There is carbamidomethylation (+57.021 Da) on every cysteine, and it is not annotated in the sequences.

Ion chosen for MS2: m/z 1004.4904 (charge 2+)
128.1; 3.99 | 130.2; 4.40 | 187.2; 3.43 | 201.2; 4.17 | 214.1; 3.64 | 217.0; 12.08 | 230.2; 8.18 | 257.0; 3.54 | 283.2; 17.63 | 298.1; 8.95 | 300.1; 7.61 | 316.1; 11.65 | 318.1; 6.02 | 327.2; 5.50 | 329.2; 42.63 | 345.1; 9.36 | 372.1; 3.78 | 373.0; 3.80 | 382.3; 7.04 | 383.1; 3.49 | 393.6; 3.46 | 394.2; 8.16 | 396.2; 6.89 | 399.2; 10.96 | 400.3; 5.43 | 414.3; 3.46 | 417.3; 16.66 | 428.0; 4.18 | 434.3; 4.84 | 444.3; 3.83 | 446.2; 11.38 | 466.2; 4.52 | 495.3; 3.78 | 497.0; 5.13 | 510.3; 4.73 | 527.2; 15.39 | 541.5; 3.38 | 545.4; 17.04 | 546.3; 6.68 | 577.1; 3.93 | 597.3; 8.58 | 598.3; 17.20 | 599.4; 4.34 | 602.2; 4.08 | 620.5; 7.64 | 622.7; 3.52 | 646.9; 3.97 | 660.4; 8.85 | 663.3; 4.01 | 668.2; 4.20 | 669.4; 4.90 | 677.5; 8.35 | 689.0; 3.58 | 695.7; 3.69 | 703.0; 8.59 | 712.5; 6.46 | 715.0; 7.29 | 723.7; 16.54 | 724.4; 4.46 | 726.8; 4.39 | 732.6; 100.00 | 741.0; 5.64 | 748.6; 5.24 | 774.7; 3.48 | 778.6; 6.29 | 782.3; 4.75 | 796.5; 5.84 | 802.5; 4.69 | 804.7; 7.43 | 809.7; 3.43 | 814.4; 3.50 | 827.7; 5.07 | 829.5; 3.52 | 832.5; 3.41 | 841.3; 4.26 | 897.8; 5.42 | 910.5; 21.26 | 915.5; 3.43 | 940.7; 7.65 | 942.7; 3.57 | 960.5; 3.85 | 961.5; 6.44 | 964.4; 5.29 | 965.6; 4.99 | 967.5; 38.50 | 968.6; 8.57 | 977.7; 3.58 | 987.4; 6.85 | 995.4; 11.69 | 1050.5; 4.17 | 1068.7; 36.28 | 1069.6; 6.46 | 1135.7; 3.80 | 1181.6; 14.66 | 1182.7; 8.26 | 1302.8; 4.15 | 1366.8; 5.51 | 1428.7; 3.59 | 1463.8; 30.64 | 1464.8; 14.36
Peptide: VTDTQPGQLTGPTNGPN[+0.9840]GPR - very strong, 98%
PTMs: deamidation on N17
Monoisotopic mass: 2006.9657 Da
Error: +0.2 ppm
Matched intensity: 54%
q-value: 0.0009
Neutral mass: 2006.966 Da
Ion assignments:
b2+ 201.2
b3-H2O+ 298.1
b3+ 316.1
y3+ 329.2
b4-H2O+ 399.2
b4+ 417.3
y4+ 444.3
b5-H2O+ 527.2
y5+ 541.5
b5+ 545.4
b5+ M+1 546.3
y6+ 598.3
y6+ M+1 599.4
y7+ 712.5
y15++ 732.6
y9+ 910.5
b9+ 940.7
y10+ 967.5
y10+ M+1 968.6
precursor-H2O++ 995.4
y11-H2O+ 1050.5
y11+ 1068.7
y11+ M+1 1069.6
y12+ 1181.6
y12+ M+1 1182.7
y14+ 1366.8
y15+ 1463.8
y15+ M+1 1464.8

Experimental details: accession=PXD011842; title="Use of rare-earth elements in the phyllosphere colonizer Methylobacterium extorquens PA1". Sample species: Methylorubrum extorquens PA1. Experimental condition: strain: PA1; material: bacterial cells. The sample was digested using trypsin. Which instrument and fragmentation? Orbitrap Fusion and HCD. Expect fragment mass errors of up to 0.5 m/z.